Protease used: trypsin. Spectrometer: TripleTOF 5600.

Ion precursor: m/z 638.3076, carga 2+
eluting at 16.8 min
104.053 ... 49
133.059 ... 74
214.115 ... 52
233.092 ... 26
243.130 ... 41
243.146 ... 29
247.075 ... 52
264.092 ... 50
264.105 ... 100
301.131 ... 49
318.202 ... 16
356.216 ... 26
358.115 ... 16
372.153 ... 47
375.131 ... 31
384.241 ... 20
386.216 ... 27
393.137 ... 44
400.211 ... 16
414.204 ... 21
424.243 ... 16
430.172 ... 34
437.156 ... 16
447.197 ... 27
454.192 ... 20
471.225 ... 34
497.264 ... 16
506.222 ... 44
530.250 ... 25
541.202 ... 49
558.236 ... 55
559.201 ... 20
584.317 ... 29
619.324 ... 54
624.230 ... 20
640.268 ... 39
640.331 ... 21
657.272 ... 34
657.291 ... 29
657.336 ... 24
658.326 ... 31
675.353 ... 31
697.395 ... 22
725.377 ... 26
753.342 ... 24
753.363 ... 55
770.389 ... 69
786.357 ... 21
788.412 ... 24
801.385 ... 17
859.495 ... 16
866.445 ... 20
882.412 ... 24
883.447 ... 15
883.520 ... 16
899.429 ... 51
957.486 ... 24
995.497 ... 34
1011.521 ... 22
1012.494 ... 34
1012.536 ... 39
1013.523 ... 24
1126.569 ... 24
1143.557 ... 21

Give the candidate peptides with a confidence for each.
WNEQVIIEMN
Probability correct: 99%

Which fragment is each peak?
133.06 = y1; 264.11 = y2; 393.14 = y3; 506.22 = y4; 619.32 = y5; 301.13 = b2; 430.17 = b3; 558.24 = b4; 657.29 = b5; 770.39 = b6; 1012.49 = b8; 1143.56 = b9; 247.08 = y2-NH3; 375.13 = y3-H2O; 957.49 = y8-H2O; 541.20 = b4-NH3; 640.27 = b5-NH3; 753.36 = b6-NH3; 866.45 = b7-NH3; 995.50 = b8-NH3; 372.15 = int. NEQ; 104.05 = imm. M

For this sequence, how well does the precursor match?
Referenced to the computed m/z of 638.3055, the error is +3.2 ppm.